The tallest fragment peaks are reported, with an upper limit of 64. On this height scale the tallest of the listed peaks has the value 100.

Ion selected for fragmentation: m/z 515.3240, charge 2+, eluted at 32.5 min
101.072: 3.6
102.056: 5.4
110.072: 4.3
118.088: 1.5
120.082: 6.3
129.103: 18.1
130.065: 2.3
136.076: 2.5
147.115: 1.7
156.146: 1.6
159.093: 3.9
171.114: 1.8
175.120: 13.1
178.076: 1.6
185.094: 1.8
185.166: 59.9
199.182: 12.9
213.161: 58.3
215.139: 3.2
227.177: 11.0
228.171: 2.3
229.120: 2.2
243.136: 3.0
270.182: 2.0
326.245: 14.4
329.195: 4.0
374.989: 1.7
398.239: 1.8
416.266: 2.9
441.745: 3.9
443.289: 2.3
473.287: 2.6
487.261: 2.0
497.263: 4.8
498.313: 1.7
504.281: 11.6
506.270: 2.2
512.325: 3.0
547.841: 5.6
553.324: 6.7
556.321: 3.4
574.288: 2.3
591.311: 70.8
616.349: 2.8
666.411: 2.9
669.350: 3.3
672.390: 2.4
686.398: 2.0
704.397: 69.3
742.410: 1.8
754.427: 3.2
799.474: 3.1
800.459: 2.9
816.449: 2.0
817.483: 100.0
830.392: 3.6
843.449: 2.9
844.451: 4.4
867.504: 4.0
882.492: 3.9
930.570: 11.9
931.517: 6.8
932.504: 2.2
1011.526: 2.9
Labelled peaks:
ion	m/z
imm E	102.056
y1+	175.120
a2+	185.166
int. LL-CO	199.182
b2+	213.161
int. LE-CO	215.139
int. LL	227.177
int. LE	243.136
b3+	326.245
y4+	504.281
y5-NH3+	574.288
y5+	591.311
y6+	704.397
y7-H2O+	799.474
y7-NH3+	800.459
y7+	817.483
y8+	930.570
Potential peptides:
- VLLLSSLER (almost certain)
Modifications: none
Calculated mass: 1028.6230 Da
Precursor error: +10.1 ppm
Matched intensity: 74%
From protein: Response regulator (C3Y92_03240, A0A4P6HMI4)
Position in protein: 236-244
Precursor neutral mass: 1028.633 Da
Further peaks fit a co-eluting peptide: VKLSATARPVAVQELESELHQLR (5+), giving b2+ 228.171, y3+ 416.266, y4+ 553.324, y5+ 666.411, y8+ 1011.526

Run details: Sample details: material: cells; genotype: wild type; treatment: electron donor: methanol; dose: 20 mM; medium: sulfate basal medium with cobalt and vitamin B12; time: mid-exponential phase. The digesting enzyme was trypsin. Setup: Orbitrap Exploris 480, HCD.